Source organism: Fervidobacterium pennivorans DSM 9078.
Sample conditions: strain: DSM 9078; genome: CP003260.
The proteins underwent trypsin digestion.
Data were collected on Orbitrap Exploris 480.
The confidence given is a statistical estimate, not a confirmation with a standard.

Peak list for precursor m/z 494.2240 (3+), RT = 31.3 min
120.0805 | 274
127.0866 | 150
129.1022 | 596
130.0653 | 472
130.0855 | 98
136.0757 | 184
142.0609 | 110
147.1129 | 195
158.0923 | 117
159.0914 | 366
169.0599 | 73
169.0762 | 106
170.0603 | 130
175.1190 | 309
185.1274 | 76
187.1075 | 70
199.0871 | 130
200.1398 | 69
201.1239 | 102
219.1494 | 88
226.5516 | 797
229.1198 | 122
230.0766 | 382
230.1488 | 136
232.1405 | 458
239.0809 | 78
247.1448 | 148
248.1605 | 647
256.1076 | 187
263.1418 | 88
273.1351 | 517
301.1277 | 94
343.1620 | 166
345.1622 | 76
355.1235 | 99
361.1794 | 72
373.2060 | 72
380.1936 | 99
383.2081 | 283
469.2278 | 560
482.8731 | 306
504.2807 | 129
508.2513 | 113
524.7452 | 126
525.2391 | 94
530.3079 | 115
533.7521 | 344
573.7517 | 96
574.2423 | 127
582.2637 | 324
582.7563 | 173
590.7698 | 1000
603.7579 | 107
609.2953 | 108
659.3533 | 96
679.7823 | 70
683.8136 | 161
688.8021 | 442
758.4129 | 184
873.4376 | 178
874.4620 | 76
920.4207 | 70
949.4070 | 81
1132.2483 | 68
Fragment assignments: 175.1190 [y1] | 232.1405 [y2] | 361.1794 [y3] | 508.2513 [y4] | 609.2953 [y5] | 383.2081 [y6²⁺] | 469.2278 [y8²⁺] | 533.7521 [y9²⁺] | 590.7698 [y10²⁺] | 683.8136 [y11²⁺] | 301.1277 [b2] | 158.0923 [y1-NH3] | 920.4207 [y8-NH3] | 524.7452 [y9-H2O²⁺] | 525.2391 [y9-NH3²⁺] | 582.2637 [y10-NH3²⁺] | 273.1351 [a2] | 120.0805 [imm(F)] | 159.0914 [imm(W)]
Candidate peptides:
#1 NWNEGDRTFEGR: 99%
Modifications: none
Calculated mass: 1479.6491 Da
Error: +0.7 ppm
Share of listed intensity explained: 40%
Cleavages seen: 10 of 11
Species: Fervidobacterium pennivorans
Residues the ladder does not order: G5-D6